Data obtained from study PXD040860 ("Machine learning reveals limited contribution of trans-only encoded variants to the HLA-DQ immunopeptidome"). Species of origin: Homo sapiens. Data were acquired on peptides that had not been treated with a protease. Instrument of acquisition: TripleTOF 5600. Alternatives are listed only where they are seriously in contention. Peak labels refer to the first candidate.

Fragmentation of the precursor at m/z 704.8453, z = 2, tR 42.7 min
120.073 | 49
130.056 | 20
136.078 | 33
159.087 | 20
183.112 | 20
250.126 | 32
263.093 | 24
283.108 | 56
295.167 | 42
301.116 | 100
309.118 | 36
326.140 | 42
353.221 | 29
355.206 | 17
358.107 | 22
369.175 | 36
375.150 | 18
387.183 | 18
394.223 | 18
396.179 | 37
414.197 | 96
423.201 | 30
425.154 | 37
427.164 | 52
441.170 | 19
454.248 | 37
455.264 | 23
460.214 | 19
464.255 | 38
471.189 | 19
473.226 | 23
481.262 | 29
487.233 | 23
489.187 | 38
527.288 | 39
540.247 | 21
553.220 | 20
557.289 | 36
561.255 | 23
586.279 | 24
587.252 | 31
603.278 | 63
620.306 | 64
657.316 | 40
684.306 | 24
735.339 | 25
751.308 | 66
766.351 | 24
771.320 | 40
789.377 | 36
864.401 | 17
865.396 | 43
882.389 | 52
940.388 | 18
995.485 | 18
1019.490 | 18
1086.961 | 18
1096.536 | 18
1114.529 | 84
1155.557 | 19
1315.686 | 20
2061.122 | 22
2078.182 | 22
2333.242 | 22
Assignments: 295.167 [y2], 620.306 [y5], 735.339 [y6], 882.389 [y7], 995.485 [y8], 301.116 [b3], 414.197 [b4], 527.288 [b5], 789.377 [b7], 1114.529 [b10], 603.278 [y5-NH3], 864.401 [y7-H2O], 865.396 [y7-NH3], 283.108 [b3-H2O], 396.179 [b4-H2O], 657.316 [b6-NH3], 1096.536 [b10-H2O], 441.170 [DPNN internal], 136.078 [Y immonium]
Candidate: EGNLIFDPNNYL 0.99
Mods: none | Elemental formula: C64H93N15O21 | Share of listed intensity explained: 42% | Bonds covered: 6 of 11 | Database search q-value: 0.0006 | Source protein: Apolipoprotein B-100 (APOB, P04114) | Position in protein: 656-667 | Taxon: Homo sapiens